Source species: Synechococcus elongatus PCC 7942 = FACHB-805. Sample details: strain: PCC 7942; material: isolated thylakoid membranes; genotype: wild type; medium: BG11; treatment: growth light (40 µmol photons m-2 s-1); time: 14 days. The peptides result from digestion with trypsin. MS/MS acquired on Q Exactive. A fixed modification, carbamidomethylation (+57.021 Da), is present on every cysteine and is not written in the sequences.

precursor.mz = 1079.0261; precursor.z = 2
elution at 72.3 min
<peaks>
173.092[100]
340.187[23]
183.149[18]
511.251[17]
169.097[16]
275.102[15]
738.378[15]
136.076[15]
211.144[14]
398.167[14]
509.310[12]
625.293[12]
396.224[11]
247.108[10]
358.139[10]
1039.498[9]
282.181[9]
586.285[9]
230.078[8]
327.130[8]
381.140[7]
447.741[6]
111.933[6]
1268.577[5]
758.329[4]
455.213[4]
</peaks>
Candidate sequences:
1. NDPAININTAEDPIEYTLPG, probability 0.90
Mods: none | Monoisotopic mass: 2156.0273 Da | Mass error: +4.8 ppm | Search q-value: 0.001 | Neutral mass: 2156.038 Da | Residues whose order the peaks leave open: N1-D2, N8-D12, P13-L18, P19-G20
Assigned peaks:
y2	173.092
int PIE	340.187
int PI-CO	183.149
b5	511.251
int PA	169.097
b7	738.378
immonium Y	136.076
int PI	211.144
b4	398.167
int PAINI	509.310
b6	625.293
int PAIN	396.224
int PAI	282.181
b2	230.078
b3	327.130
b4-NH3	381.140
b12	1268.577
int EDPI	455.213